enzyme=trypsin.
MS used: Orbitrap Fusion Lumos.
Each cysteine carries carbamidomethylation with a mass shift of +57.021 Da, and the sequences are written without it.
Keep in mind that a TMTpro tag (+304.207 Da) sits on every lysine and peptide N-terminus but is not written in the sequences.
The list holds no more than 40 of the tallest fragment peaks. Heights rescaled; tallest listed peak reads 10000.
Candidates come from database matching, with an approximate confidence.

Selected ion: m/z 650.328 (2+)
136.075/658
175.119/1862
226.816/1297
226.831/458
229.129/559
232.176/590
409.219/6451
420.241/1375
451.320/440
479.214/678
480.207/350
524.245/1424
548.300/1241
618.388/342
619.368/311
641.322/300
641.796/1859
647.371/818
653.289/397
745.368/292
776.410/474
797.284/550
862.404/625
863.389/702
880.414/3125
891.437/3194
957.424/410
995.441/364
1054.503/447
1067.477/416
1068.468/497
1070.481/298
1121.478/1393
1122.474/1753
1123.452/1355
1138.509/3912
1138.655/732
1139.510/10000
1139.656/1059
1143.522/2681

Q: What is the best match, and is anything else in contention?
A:
  DQVEDYAR [99%]

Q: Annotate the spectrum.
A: 136.075 = imm. Y; 175.119 = y_1; 229.129 = y_2-NH3; 409.219 = y_3; 420.241 = b_1; 524.245 = y_4; 548.300 = b_2; 619.368 = a_3; 641.322 = p-H2O^2; 647.371 = b_3; 653.289 = y_5; 776.410 = b_4; 862.404 = y_7-H2O; 863.389 = y_7-NH3; 880.414 = y_7; 891.437 = b_5; 1054.503 = b_6

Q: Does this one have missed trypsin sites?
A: The peptide contains none.